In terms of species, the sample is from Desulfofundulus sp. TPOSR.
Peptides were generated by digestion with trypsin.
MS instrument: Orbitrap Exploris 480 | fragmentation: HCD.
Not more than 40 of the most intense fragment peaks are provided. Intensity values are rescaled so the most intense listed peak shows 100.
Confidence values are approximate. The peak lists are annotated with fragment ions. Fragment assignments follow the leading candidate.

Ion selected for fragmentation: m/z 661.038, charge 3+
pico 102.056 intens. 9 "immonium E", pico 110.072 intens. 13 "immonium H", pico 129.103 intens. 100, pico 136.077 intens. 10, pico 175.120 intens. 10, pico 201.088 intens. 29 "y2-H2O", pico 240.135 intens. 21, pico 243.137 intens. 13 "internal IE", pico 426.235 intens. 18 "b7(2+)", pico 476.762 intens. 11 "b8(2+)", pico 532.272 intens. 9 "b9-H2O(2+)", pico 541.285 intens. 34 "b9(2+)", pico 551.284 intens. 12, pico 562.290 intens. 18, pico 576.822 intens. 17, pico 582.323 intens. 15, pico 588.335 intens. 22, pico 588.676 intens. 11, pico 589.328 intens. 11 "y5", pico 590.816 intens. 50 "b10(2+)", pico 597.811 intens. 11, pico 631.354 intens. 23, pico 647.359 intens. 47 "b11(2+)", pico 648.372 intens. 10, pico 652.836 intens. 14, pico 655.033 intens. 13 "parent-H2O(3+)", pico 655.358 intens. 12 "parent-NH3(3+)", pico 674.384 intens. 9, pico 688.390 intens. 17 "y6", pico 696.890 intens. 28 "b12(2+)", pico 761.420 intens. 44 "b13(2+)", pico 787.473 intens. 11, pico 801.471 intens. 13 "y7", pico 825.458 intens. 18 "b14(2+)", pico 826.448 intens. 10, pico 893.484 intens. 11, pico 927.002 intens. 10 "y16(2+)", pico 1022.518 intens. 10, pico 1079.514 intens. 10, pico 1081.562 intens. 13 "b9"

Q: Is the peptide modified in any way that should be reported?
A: Negative.

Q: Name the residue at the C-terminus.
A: Alanine, written A.

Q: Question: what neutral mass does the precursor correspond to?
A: The expression (m/z − 1.00728) × 3 evaluates to 1980.092 Da.

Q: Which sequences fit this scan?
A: KGHRQPFTEVIVEKIEA
Reliability: very strong, 99%

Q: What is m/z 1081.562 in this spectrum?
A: The identity of the m/z 1081.562 peak is b9: the first 9 residues (KGHRQPFTE), charge 1+.